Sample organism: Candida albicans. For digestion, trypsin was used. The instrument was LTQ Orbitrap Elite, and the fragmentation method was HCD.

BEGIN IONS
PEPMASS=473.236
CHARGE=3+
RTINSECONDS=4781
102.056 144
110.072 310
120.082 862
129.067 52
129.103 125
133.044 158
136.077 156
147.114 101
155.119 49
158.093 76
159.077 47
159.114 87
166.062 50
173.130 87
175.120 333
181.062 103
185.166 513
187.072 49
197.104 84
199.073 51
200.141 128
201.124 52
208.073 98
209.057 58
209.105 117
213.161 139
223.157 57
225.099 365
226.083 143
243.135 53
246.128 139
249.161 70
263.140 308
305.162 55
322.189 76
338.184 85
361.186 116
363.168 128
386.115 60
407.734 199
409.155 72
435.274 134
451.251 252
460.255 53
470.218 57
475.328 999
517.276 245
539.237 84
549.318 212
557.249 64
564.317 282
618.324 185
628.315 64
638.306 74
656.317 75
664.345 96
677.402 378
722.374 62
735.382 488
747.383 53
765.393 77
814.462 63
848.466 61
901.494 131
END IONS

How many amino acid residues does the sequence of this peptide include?
Its length is 11 residues.

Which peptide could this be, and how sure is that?
ENC(cam)ISHIELFR 99%

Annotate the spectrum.
175.12 [y1+ +R], 322.19 [y2+ +F], 435.27 [y3+ +L], 564.32 [y4+ +E], 677.40 [y5+ +I], 814.46 [y6+ +H], 407.73 [y6++], 901.49 [y7+ +S], 451.25 [y7++], 158.09 [y1-NH3+], 305.16 [y2-NH3+], 226.08 [b2-H2O+], 386.12 [b3-H2O+], 102.06 [a1+], 338.18 [internal ISH], 110.07 [immonium H], 120.08 [immonium F], 133.04 [immonium C(cam)]

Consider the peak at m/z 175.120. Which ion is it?
The peak at m/z 175.120 is the ion y1+, which here means the last residue (R), charge 1+.

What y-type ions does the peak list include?
y1, y2, y3, y4, y5, y6 and y7.

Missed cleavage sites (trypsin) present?
No missed sites.